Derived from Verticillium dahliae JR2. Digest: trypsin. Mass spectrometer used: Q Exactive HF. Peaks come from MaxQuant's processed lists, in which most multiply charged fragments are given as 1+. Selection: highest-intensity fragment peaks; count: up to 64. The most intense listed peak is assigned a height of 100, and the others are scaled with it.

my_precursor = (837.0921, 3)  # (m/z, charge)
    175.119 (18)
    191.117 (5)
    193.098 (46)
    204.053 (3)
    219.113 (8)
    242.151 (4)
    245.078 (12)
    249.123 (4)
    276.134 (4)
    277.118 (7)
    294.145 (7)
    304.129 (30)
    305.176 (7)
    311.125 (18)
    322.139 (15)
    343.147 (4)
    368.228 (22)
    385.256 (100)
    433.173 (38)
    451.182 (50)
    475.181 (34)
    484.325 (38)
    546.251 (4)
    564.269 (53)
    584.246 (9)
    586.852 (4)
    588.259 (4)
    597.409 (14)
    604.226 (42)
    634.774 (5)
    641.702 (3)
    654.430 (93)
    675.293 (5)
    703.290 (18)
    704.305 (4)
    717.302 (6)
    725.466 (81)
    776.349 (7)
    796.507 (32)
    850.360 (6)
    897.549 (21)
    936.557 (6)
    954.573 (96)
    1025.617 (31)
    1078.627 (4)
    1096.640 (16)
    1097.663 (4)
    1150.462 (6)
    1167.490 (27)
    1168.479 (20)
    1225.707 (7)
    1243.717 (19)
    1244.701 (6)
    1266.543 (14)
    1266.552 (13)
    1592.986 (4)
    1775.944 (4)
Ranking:
- (+57.02)-YTELPDFDEVFAAGTAAGLVPIR: 75%
Observed mass: 2508.254 Da
Assigned peaks: 385.256: y3, 954.573: y10, 654.430: y6, 725.466: y7, 564.269: b4, 451.182: b3, 193.098: a1, 604.226: int(PDFDE), 433.173: b3-18, 484.325: y4, 475.181: int(PDFD), 796.507: y8, 1025.617: y11, 304.129: b2-18, 1167.490: b9, 368.228: y3-17, 897.549: y9, 1243.717: y13, 175.119: y1, 703.290: int(PDFDEV), 1096.640: y12, 322.139: b2, 597.409: y5, 1266.552: b10, 245.078: int(DE), 219.113: int(FA), 294.145: a2, 1225.707: y13-18, 776.349: b6, 936.557: y10-18, 191.117: int(FA-28), 546.251: b4-18, 1078.627: y12-18, 242.151: int(AGL)